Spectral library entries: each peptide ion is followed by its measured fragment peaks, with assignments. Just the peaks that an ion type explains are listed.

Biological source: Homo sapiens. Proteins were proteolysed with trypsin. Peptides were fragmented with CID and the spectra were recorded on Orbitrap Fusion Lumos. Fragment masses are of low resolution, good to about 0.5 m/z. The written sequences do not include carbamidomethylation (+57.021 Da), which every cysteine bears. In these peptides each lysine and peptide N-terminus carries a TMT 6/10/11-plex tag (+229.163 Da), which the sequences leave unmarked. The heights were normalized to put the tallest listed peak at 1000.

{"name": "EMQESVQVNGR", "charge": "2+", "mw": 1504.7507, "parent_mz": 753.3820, "data": [[359.27, 153, "b1"], [573.33, 185, "y5"], [618.30, 198, "b3"], [672.32, 132, "y6"], [719.32, 172, "a4"], [742.42, 279, "y7-NH3"], [744.73, 1000, "prec-H2O 2+"], [747.29, 188, "b4"], [759.44, 136, "y7"], [816.30, 110, "b5-H2O"], [834.38, 185, "b5"], [888.40, 116, "y8"], [933.51, 237, "b6"], [1016.62, 145, "y9"], [1061.54, 375, "b7"], [1147.51, 274, "y10"], [1160.53, 128, "b8"], [1161.47, 107, "b8 13C"]]}
Chance of being right: 99%

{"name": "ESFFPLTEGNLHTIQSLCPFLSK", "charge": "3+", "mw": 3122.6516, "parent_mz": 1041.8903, "data": [[463.35, 151, "y2"], [733.01, 180, "b11 2+"], [740.37, 470, "b4"], [741.45, 263, "b4 13C"], [820.56, 980, "y5"], [830.70, 561, "y12 2+"], [852.21, 764, "b13 2+"], [887.31, 223, "y13 2+"], [950.51, 235, "b6"], [972.80, 1000, "y15 2+ or b15 2+"], [980.47, 853, "y6"], [981.53, 537, "y6 13C"], [1016.19, 270, "b16 2+"], [1072.79, 150, "b17 2+"], [1180.62, 517, "y8 or b8"], [1308.80, 439, "y9"], [1309.70, 366, "y9 13C"], [1421.75, 170, "y10"], [1464.72, 156, "b11"], [1522.86, 189, "y11"]]}
Chance of being right: 99%

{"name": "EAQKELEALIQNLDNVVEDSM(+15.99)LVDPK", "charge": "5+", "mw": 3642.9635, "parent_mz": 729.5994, "data": [[473.44, 1000, "y2"], [474.33, 166, "y2 13C"], [588.36, 717, "y3"], [589.44, 223, "y3 13C"], [644.02, 132, "b7 2+"], [679.39, 152, "b8 2+"], [689.32, 180, "y10 2+"], [736.09, 301, "b9 2+"], [792.58, 463, "b10 2+"], [856.44, 139, "b11 2+"]]}
Chance of being right: 99%